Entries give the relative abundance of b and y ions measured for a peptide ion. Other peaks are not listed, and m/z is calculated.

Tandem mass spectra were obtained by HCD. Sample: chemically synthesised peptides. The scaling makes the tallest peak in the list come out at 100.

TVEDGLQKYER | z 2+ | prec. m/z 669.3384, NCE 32
175.119  18 y1
201.123  45 b2
304.162  8 y2
330.166  5 b3
362.193  1 y5^2+
418.735  1 y6^2+
445.193  3 b4
447.246  22 y7^2+
467.225  21 y3
502.214  3 b5
504.759  16 y8^2+
569.280  42 y9^2+
595.320  25 y4
615.298  2 b6
618.815  16 y10^2+
723.378  32 y5
836.462  9 y6
893.484  51 y7
1008.511  48 y8
1034.515  1 b9
1137.553  100 y9
1163.558  2 b10
1236.622  3 y10

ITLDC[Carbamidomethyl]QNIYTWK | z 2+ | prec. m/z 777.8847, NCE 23
147.113  21 y1
215.139  54 b2
328.223  2 b3
333.192  36 y2
434.240  59 y3
443.250  24 b4
556.763  15 y8^2+
597.303  68 y4
603.281  5 b5
614.277  8 y9^2+
670.819  100 y10^2+
710.387  11 y5
721.343  46 y11^2+
731.339  7 b6
824.430  27 y6
845.382  11 b7
952.489  20 y7
958.466  17 b8
1112.519  34 y8
1121.530  10 b9
1222.577  5 b10
1227.546  61 y9
1340.630  40 y10
1408.657  3 b11
1441.678  7 y11

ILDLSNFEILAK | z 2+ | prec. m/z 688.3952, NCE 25
147.113  6 y1
218.150  8 y2
227.175  44 b2
331.234  10 y3
342.202  50 b3
444.318  5 y4
455.286  6 b4
461.256  1 y8^2+
517.798  2 y9^2+
542.318  3 b5
573.361  6 y5
575.311  2 y10^2+
631.853  7 y11^2+
656.361  1 b6
720.429  7 y6
803.430  1 b7
834.472  17 y7
921.504  55 y8
932.472  4 b8
1034.588  21 y9
1045.556  3 b9
1149.615  100 y10
1158.641  1 b10
1229.678  1 b11
1262.699  12 y11

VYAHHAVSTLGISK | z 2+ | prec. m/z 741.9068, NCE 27
147.113  31 y1
234.145  83 y2
263.139  16 b2
347.229  10 y3
404.250  24 y4
471.235  55 b4
506.793  27 y10^2+
517.334  14 y5
568.796  44 b11^2+
575.322  89 y11^2+
608.294  40 b5
610.841  56 y12^2+
618.382  8 y6
625.338  24 b12^2+
668.854  19 b13^2+
679.331  33 b6
692.373  29 y13^2+
705.414  25 y7
778.399  33 b7
804.483  32 y8
865.432  10 b8
875.520  86 y9
1012.579  100 y10
1079.563  18 b10
1136.585  35 b11
1149.637  9 y11
1220.675  9 y12
1249.669  45 b12

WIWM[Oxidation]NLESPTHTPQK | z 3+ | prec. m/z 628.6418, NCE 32
147.113  37 y1
275.171  6 y2
300.171  57 b2
305.669  10 y5^2+
356.193  6 y6^2+
372.224  100 y3
404.719  33 y7^2+
448.235  33 y8^2+
473.272  49 y4
486.250  6 b3
610.331  31 y5
626.320  24 y11^2+
699.838  53 y12^2+
711.378  9 y6
792.877  95 y13^2+
808.431  99 y7
849.419  29 y14^2+
860.412  9 b6
895.463  98 y8
1024.506  74 y9
1137.590  20 y10
1251.633  54 y11

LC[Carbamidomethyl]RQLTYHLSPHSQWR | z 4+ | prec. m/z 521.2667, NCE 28
175.119  8 y1
274.122  2 b2
279.644  8 b4^2+
288.648  3 y4^2+
336.187  3 b5^2+
357.178  14 y5^2+
361.198  12 y2
383.197  31 y9^3+
386.710  10 b6^2+
405.704  30 y6^2+
424.889  6 b10^3+
430.223  4 b3
437.551  13 y10^3+
449.220  13 y7^2+
457.240  3 b11^3+
468.242  3 b7^2+
471.234  5 y11^3+
489.257  20 y3
502.926  22 b12^3+
505.762  35 y8^2+
531.937  8 b13^3+
536.771  32 b8^2+
558.282  19 b4
574.291  49 y9^2+
574.623  4 b14^3+
576.289  100 y4
593.313  11 b9^2+
603.648  7 y14^3+
636.830  31 b10^2+
655.823  28 y10^2+
656.992  28 y15^3+
671.366  14 b5
685.356  27 b11^2+
706.347  13 y11^2+
713.348  9 y5
753.885  7 b12^2+
772.413  18 b6
810.401  22 y6
897.433  26 y7
935.477  22 b7
1010.517  10 y8

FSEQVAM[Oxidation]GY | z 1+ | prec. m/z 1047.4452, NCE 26
182.081  1 y1
235.108  5 b2
239.103  1 y2
364.150  8 b3
386.138  40 y3
457.175  49 y4
492.209  71 b4
556.244  61 y5
591.277  100 b5
662.314  87 b6
684.302  20 y6
809.350  78 b7
813.345  11 y7
866.371  30 b8
900.377  3 y8

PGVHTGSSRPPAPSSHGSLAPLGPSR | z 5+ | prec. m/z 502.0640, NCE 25
155.081  2 b2
175.119  2 y1
180.106  6 y3^2+
196.108  2 b4^2+
208.616  7 y4^2+
246.632  3 b5^2+
254.150  2 b3
262.151  2 y2
265.158  1 y5^2+
275.143  1 b6^2+
313.685  78 y6^2+
318.659  1 b7^2+
326.170  1 b10^3+
349.203  9 y7^2+
359.204  21 y3
382.200  4 b12^3+
391.209  6 b4
416.225  72 y4
440.225  1 b9^2+
443.562  1 b14^3+
492.257  1 b5
518.259  4 b16^3+
529.309  23 y5
537.266  9 b17^3+
566.276  43 b18^3+
572.797  1 b12^2+
603.971  37 b19^3+
624.334  1 y19^3+
626.362  77 y6
627.650  100 b20^3+
653.345  2 y20^3+
660.001  1 b21^3+
664.839  1 b14^2+
672.352  4 y21^3+
697.399  9 y7
697.696  1 b22^3+
706.035  1 y22^3+
708.355  2 b15^2+
716.703  1 b23^3+
717.378  1 y15^2+
776.884  1 b16^2+
805.395  1 b17^2+
810.483  2 y8
848.911  1 b18^2+
897.515  1 y9
905.453  1 b19^2+
940.972  1 b20^2+
954.537  1 y10

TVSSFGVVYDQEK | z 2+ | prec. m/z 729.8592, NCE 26
147.113  3 y1
201.123  68 b2
276.155  4 y2
288.155  16 b3
375.187  5 b4
391.190  2 y6^2+
404.214  7 y3
440.724  1 y7^2+
519.241  16 y4
522.256  3 b5
542.769  6 y9^2+
579.277  4 b6
586.285  1 y10^2+
629.801  5 y11^2+
678.346  4 b7
679.335  2 y12^2+
682.304  41 y5
777.414  2 b8
781.373  62 y6
880.441  16 y7
937.463  77 y8
940.477  1 b9
1055.504  1 b10
1084.531  28 y9
1171.563  23 y10
1258.595  100 y11
1312.606  1 b12
1357.663  1 y12